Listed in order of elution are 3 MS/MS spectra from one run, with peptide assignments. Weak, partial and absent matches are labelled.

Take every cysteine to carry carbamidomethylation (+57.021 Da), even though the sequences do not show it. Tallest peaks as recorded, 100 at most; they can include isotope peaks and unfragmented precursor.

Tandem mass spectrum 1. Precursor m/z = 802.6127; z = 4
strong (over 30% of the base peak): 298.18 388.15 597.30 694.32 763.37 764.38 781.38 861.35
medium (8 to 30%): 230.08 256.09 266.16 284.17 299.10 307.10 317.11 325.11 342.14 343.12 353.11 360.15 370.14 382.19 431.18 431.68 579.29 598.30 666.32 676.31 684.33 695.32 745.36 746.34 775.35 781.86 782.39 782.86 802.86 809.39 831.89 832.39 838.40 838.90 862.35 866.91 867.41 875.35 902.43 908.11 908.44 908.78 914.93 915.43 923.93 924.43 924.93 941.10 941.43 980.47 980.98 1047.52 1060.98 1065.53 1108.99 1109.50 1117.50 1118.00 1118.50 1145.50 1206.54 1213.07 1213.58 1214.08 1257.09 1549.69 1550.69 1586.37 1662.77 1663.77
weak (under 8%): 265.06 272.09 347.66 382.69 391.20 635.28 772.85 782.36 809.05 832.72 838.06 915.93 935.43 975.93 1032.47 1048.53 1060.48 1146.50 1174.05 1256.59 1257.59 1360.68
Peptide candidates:
#1 GGDSAPLSPGDKEDASHQEALGNLPS(ph)PSEHK [0.98]
Modified residues: phosphorylation on S26; Backbone bonds with an ion: 9 of 30; Species: Homo sapiens; Residues whose order the peaks leave open: G1-D3, P6-L21, P25-S26, P27-E29, H30-K31
Fragment matches:
ion	m/z
b3	230.08
internal PS(ph)	265.06
y2-H2O	266.16
y2	284.17
internal PLS	298.18
b4-H2O	299.10
b4	317.11
a5	360.15
b5-H2O	370.14
y7-H3PO4++	382.19
y7-H3PO4++ isotope	382.69
b5	388.15
y7++	431.18
y7++ isotope	431.68
y5-H2O	579.29
y5	597.30
y5 isotope	598.30
y6-H3PO4	666.32
y7-H3PO4	763.37
y7-H3PO4 isotope	764.38
y7	861.35
y7 isotope	862.35
y10-H3PO4	1047.52
y10-H3PO4 isotope	1048.53
b22++	1060.48
b22++ isotope	1060.98
b23-NH3++	1108.99
b23-NH3++ isotope	1109.50
b23++	1117.50
b23++ isotope	1118.00
b23++ 2nd isotope	1118.50
y10	1145.50
y10 isotope	1146.50
b24++	1174.05
y23-H3PO4++	1213.07
y23-H3PO4++ isotope	1213.58
y23-H3PO4++ 2nd isotope	1214.08
y24-H3PO4++	1256.59
y24-H3PO4++ isotope	1257.09
y24-H3PO4++ 2nd isotope	1257.59
y13-H3PO4	1360.68

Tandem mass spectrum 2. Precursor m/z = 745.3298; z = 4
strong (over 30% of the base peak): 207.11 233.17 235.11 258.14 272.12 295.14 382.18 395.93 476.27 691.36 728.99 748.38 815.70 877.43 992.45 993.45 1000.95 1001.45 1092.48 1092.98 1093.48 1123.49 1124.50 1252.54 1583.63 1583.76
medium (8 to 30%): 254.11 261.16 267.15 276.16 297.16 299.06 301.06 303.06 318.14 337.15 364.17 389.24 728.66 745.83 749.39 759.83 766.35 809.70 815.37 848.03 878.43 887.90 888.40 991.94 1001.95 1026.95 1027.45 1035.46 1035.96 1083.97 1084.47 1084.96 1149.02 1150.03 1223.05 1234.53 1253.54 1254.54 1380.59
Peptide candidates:
#1 TTSFFLNS(ph)PEKEHQEMDEGSQSLEK [0.90]
Modified residues: phosphorylation on S8; Backbone bonds with an ion: 13 of 24; Species: Homo sapiens; Residues whose order the peaks leave open: T1-F4, F5-S8, P9-E10, K11-H13, S20-Q21, E24-K25
Fragment matches:
ion	m/z
internal SF-CO	207.11
internal FL-CO	233.17
internal SF	235.11
y2-H2O	258.14
internal FL	261.16
internal FF-CO	267.15
b3-H2O	272.12
y2	276.16
internal FF	295.14
internal SFF-H2O	364.17
internal SFF	382.18
y3	389.24
y4	476.27
y6	691.36
y7	748.38
y7 isotope	749.39
y21+++	848.03
y8	877.43
y8 isotope	878.43
y15++	887.90
y15++ isotope	888.40
y17-H2O++	991.94
y9	992.45
y9 isotope	993.45
y17++	1000.95
y17++ isotope	1001.45
y17++ 2nd isotope	1001.95
y18-H3PO4++	1035.46
y18-H3PO4++ isotope	1035.96
y19-H3PO4++	1092.48
y19-H3PO4++ isotope	1092.98
y19-H3PO4++ 2nd isotope	1093.48
y10	1123.49
y10 isotope	1124.50
y20-H3PO4++	1149.02
y11-H2O	1234.53
y11	1252.54
y11 isotope	1253.54
y11 2nd isotope	1254.54
y12	1380.59

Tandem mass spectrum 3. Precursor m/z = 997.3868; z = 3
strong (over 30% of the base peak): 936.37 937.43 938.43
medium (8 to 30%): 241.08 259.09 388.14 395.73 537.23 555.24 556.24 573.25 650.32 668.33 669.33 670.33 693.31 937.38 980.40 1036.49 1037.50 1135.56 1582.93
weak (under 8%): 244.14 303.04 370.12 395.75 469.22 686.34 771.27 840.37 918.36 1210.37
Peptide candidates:
#1 RSS(ph)TSGDT(ph)EEEEEEEVVPFSSDEQK [0.30]
#2 RSSTS(ph)GDT(ph)EEEEEEEVVPFSSDEQK [0.20]
#3 RSST(ph)SGDT(ph)EEEEEEEVVPFSSDEQK [0.10]
#4 RS(ph)STSGDT(ph)EEEEEEEVVPFSSDEQK [0.10]
#5 something unlisted [0.30]
Fragment matches, assuming the first:
ion	m/z
internal EE-H2O	241.08
b2	244.14
internal EE	259.09
internal EEE-H2O	370.12
internal EEE	388.14
y8++	469.22
y6	693.31
b7	771.27
y7	840.37
y8	937.43
y8 isotope	938.43
y9	1036.49
y9 isotope	1037.50
y10	1135.56
b10	1210.37

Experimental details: Species: Homo sapiens. The study examines how the DNA double strand break inducer etoposide changes phosphorylation of the NF-kB subunit RelA and its binding partners over time in U2OS cells. HA-RelA was immunoprecipitated from cells treated with etoposide for 30, 60 or 120 min or with DMSO vehicle, with three biological replicates each. Phosphopeptides were then quantified label-free. Protease: trypsin. Fragmentation by HCD; spectra measured on Q Exactive HF.